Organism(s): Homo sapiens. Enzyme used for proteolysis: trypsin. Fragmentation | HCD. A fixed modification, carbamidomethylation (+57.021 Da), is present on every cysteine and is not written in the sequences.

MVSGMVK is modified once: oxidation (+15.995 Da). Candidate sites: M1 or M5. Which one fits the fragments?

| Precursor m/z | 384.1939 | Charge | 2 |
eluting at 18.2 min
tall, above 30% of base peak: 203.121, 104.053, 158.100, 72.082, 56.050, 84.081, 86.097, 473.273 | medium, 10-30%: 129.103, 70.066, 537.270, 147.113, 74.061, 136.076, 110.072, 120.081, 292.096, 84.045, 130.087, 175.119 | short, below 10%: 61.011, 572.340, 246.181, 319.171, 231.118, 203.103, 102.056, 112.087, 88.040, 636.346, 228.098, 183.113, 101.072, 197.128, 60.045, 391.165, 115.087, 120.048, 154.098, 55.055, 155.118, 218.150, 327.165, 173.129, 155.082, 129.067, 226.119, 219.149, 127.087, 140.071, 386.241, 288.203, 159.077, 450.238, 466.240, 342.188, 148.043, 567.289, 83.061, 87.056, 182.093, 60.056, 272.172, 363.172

site: M5 | peptide: MVSGM[Oxidation]VK. The modification must be on M5, not on M1, to fit b(2) at 231.118, y(4) at 450.238 and y(5) at 537.270.

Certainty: very high
Peak annotations: y(1) +K = 147.113, y(2) +V = 246.181, y(4) +GM[Oxidation] = 450.238, y(5) +S = 537.270, b(2) +MV = 231.118, y(1)-18 = 129.103, y(1)-17 = 130.087, y(4)-64 = 386.241, y(5)-64 = 473.273, y(6)-64 = 572.340, a(2) = 203.121, int. SGM[Oxidation] = 292.096, int. VSGM[Oxidation] = 391.165, imm. S = 60.045, imm. V = 72.082, imm. K-17 = 84.081, imm. M = 104.053